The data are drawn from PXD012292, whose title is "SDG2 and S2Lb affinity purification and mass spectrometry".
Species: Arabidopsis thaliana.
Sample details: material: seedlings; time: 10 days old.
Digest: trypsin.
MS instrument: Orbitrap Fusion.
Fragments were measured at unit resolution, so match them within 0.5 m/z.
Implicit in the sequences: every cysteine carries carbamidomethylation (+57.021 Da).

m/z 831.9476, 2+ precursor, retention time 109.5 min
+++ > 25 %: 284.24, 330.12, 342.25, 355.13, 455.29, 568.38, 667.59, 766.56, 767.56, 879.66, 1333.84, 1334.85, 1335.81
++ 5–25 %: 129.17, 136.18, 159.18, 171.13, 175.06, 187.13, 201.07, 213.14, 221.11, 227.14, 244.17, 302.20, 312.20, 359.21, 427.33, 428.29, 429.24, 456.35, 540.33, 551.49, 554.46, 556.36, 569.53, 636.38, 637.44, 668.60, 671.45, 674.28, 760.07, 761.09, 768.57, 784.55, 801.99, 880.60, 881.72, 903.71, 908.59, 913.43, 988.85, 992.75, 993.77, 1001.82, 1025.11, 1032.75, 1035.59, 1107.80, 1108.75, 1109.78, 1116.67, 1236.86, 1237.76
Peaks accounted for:
428.29 → y4
766.56 → y7
879.66 → y8
992.75 → y9
1107.80 → y10
554.46 → y10^2
1236.86 → y11
1333.84 → y12
667.59 → y12^2
330.12 → b2
427.33 → b3
671.45 → b5
784.55 → b6
312.20 → b2-H2O
302.20 → a2
556.36 → b4 or y5
159.18 → Imm-W
429.24 → y4 13C
767.56 → y7 13C
880.60 → y8 13C
1108.75 → y10 13C
1237.76 → y11 13C
1334.85 → y12 13C
Call: [+42.0106]-TWPEDILPLQPVGR
P(correct): 75%
Observed mass: 1661.881 Da